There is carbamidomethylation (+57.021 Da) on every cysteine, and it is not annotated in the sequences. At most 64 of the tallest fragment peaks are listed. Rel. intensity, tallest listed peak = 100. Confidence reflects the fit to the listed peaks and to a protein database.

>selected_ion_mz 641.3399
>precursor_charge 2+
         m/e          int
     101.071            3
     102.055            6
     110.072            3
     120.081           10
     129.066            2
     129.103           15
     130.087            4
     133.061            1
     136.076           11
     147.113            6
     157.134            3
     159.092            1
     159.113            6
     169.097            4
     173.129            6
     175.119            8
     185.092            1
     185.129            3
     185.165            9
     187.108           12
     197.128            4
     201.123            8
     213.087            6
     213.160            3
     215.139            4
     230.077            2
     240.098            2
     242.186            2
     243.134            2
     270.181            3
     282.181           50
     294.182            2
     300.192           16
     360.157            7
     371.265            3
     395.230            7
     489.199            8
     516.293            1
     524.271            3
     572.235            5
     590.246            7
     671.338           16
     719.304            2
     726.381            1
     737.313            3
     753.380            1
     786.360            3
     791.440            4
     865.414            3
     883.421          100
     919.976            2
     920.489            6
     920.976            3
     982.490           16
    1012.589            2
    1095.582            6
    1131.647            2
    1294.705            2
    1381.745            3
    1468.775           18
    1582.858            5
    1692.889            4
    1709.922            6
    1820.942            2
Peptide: VSIVPDFETFK
Est. probability: 99%
Modified residues: none
Molecular formula: C61H92N12O18
Monoisotopic mass: 1280.6653 Da
Precursor mass error: -0.0 ppm
Explained intensity: 73%
Cleavages seen: 8 of 10
Source protein: Aminopeptidase (Tb11.02.1070, Q386F5)
Measured neutral mass: 1280.665 Da
Residues the ladder does not order: V1-S2, P5-D6
Peak assignments:
102.055 Imm-E
120.081 Imm-F
129.103 y1-H2O
130.087 y1-NH3
147.113 y1
159.113 a2
169.097 b2-H2O
173.129 SI-CO internal
185.092 PD-CO internal
185.165 IV-CO internal
187.108 b2
197.128 VP internal
201.123 SI internal
213.087 PD internal
213.160 IV internal
282.181 b3-H2O
294.182 y2
300.192 b3
360.157 PDF internal
395.230 y3
489.199 PDFE internal
524.271 y4
590.246 PDFET internal
671.338 y5
737.313 PDFETF internal
865.414 y7-H2O
883.421 y7
982.490 y8
1095.582 y9

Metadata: In terms of species, the sample is from Trypanosoma brucei. Sample conditions: material: cells; time: bloodstream form. Digestion of the proteins employed trypsin. Recorded on Q Exactive. Fragment peaks have been charge-reduced to 1+ wherever their charge could be determined.